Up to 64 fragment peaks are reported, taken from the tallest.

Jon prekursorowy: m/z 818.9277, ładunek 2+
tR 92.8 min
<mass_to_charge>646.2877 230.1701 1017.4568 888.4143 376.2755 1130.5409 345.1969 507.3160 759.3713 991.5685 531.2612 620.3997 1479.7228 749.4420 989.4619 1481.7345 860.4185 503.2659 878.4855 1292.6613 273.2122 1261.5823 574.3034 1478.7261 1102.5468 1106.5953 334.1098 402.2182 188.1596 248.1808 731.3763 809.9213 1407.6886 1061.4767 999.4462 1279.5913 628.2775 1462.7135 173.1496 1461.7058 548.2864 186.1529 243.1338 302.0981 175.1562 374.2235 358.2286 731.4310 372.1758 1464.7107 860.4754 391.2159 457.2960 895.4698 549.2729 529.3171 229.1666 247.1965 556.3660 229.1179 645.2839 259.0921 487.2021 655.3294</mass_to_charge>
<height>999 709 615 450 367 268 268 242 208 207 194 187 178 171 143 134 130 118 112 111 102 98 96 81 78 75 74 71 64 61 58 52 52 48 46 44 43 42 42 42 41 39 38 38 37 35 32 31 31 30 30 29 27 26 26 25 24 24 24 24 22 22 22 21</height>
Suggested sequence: (+229.16)-DGEDLEELMK(+229.16)
Confidence: 0.99
Monoisotopic mass: 1635.8431 Da
Precursor error: -1.4 ppm
Matched intensity: 81%
Bond coverage: 9 of 9
From protein: Plastin-1 (Pls1, Q3V0K9)
Position in protein: 256-265
Taxon: Mus musculus
Neutral mass: 1635.841 Da
Residues whose order the peaks leave open: none
Peak labels:
| m/z | ion |
|---|---|
| 376.2755 | y(1) |
| 507.3160 | y(2) |
| 620.3997 | y(3) |
| 749.4420 | y(4) |
| 878.4855 | y(5) |
| 991.5685 | y(6) |
| 1106.5953 | y(7) |
| 1292.6613 | y(9) |
| 345.1969 | b(1) |
| 402.2182 | b(2) |
| 531.2612 | b(3) |
| 646.2877 | b(4) |
| 759.3713 | b(5) |
| 888.4143 | b(6) |
| 1017.4568 | b(7) |
| 1130.5409 | b(8) |
| 1261.5823 | b(9) |
| 731.4310 | y(4)-H2O |
| 860.4754 | y(5)-H2O |
| 628.2775 | b(4)-H2O |
| 999.4462 | b(7)-H2O |
| 374.2235 | a(2) |
| 503.2659 | a(3) |
| 731.3763 | a(5) |
| 860.4185 | a(6) |
| 989.4619 | a(7) |
| 1102.5468 | a(8) |
| 809.9213 | p-H2O²⁺ |
| 229.1179 | internal DL |
| 243.1338 | internal LE |
| 259.0921 | internal EE |
| 302.0981 | internal GED |
| 372.1758 | internal LEE |
| 487.2021 | internal EDLE |
| 230.1701 | cleaved tag |

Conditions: Taxonomy: Mus musculus. Gnotobiotic mice were colonized with a bacterial consortium, a fungal consortium, both, or kept germ-free to study how gut fungi change the host proteome. Jejunal tissue was analysed with TMT 6-plex labelling, with several samples mixed in each run. Sample details: material: jejunal tissue. Protease for the digest: trypsin. Acquired on Orbitrap Fusion Lumos with HCD.